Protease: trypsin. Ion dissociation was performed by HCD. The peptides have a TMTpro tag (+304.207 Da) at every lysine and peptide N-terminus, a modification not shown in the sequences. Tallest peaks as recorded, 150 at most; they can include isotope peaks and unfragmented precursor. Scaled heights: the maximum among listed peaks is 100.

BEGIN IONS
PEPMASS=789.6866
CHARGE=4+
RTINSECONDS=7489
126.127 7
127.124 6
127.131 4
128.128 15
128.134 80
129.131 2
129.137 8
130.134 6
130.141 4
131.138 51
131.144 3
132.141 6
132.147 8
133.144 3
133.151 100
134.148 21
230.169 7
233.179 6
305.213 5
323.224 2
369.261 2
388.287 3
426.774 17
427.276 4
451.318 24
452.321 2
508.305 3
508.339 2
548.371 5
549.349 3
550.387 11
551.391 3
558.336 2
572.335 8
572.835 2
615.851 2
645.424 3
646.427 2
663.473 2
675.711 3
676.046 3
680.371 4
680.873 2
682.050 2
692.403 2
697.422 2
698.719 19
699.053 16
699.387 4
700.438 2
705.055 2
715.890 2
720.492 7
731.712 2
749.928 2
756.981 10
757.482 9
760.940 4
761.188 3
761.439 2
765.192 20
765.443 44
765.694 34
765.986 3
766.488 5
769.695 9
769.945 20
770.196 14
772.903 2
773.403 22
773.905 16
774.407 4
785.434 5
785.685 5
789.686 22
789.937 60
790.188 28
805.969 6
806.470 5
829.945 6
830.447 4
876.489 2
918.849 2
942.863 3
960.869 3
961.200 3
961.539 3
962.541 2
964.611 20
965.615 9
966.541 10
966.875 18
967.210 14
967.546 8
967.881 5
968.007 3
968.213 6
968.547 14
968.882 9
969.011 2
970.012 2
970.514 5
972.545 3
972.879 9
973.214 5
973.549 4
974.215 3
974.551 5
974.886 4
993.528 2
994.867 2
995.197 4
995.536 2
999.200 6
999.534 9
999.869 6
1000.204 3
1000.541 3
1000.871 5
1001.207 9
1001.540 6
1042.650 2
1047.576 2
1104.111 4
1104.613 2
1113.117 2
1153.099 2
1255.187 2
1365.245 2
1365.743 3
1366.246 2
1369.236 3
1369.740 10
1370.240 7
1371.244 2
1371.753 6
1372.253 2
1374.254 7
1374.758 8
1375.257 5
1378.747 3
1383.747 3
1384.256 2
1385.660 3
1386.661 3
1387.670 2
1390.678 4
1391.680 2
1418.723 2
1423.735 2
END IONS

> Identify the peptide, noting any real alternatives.
KDYQSEADLPIRS[Phospho]PFGIVK [95%]

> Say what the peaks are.
reporter (126.127), reporter (127.124), reporter (127.131), reporter (128.128), reporter (128.134), reporter (129.131), reporter (129.137), reporter (130.134), reporter (130.141), reporter (131.138), reporter (131.144), reporter (132.141), reporter (132.147), reporter (133.144), reporter (133.151), reporter (134.148), tag ion (305.213), b1^2 (369.261), b2^2 (426.774), b2^2 13C (427.276), y1 (451.318), y1 13C (452.321), b3^2 (508.305), y2 (550.387), y2 13C (551.391), b4^2 (572.335), b4^2 13C (572.835), b5^2 (615.851), y3 (663.473), b12^3 (675.711), b12^3 13C (676.046), b6^2 (680.371), b6^2 13C (680.873), y10-H3PO4^2 (700.438), b7^2 (715.890), y4 (720.492), y11-H3PO4^2 (756.981), y11-H3PO4^2 13C (757.482), p-H3PO4^4 (765.192), p-H3PO4^4 13C (765.443), p-H3PO4^4 13C2 (765.694), b8^2 (773.403), b8^2 13C (773.905), b8^2 13C2 (774.407), p-NH3^4 (785.434), p-NH3^4 13C (785.685), p^4 (789.686), p^4 13C (789.937), p^4 13C2 (790.188), y11^2 (805.969), y11^2 13C (806.470), b9^2 (829.945), b9^2 13C (830.447), y6 (964.611), y6 13C (965.615), b13-H3PO4^2 (1047.576)

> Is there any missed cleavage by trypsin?
2 missed: after K1 and R12.

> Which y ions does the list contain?
y1, y2, y3, y4, y6 and y11.